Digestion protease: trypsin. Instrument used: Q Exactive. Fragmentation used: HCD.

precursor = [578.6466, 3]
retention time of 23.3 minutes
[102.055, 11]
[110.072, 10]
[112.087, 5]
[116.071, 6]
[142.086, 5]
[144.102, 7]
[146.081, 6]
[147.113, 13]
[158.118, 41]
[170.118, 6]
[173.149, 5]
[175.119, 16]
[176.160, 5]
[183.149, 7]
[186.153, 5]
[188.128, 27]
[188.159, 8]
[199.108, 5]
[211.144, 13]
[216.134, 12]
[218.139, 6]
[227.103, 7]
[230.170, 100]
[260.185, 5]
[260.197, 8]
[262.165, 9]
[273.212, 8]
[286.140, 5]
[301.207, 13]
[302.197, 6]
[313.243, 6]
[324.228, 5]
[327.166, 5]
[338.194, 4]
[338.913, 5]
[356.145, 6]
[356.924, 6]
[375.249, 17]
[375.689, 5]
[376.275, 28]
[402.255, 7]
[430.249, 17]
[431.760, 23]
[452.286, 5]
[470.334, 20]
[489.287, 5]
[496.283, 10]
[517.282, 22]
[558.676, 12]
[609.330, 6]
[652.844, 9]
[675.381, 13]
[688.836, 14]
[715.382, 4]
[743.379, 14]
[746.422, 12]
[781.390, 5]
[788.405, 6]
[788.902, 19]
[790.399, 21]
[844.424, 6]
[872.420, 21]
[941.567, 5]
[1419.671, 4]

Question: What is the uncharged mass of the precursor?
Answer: First m/z − 1.00728, then × 3: 1732.918 Da.

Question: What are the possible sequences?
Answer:
1. (+229.16)-AESPEEVAC(+57.02)RK(+229.16) (99%)

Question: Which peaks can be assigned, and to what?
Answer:
tag ion: 230.170
y(1): 376.275
y(5)(2+): 431.760
b(3): 517.282
b(6): 872.420
b(2): 430.249
b(5): 743.379
y(3)-NH3: 675.381
b(1): 301.207
y(4)-NH3: 746.422
immonium E: 102.055
y(6)(2+): 496.283
y(9)(2+): 652.844
a(1): 273.212
a(2): 402.255
a(6): 844.424
internal PEE: 356.145
y(8)(2+): 609.330
a(3): 489.287
immonium R-NH3: 112.087
y(3)-NH3(2+): 338.194
a(5): 715.382

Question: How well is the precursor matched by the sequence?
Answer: Calculated m/z: 578.6467; error: -0.2 ppm.

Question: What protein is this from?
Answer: E3 ubiquitin-protein ligase HUWE1 (Huwe1, Q7TMY8), residues 1393 to 1403.

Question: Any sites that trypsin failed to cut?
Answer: Cleavage did not occur after R10; the total is 1.